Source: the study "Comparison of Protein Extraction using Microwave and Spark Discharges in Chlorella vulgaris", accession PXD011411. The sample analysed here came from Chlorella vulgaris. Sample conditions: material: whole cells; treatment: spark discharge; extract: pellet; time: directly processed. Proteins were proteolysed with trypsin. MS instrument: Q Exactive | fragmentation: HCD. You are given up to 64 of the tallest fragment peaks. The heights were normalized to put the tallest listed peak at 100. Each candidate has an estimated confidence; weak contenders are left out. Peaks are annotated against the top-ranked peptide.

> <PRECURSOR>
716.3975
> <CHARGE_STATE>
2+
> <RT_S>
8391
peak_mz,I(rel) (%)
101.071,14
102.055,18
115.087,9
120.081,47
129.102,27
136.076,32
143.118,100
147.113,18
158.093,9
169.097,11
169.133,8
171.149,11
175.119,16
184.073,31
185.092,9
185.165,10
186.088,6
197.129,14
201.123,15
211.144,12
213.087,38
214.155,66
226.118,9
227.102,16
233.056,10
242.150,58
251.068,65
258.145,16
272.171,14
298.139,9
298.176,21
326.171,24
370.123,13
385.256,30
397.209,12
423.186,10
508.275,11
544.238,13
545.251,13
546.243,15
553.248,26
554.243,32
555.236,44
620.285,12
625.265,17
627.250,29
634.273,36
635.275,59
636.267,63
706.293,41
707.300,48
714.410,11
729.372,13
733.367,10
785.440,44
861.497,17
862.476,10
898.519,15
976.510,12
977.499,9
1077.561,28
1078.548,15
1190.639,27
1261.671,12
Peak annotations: 175.119 y1, 272.171 y2, 385.256 y3, 714.410 y6, 976.510 y8, 1077.561 y9, 1190.639 y10, 1261.671 y11, 242.150 b2, 158.093 y1-NH3, 143.118 a1, 214.155 a2, 326.171 internal DIP, 120.081 imm(F)
Rank 1: (+57.02)-LALTDFTIDIPR (likely)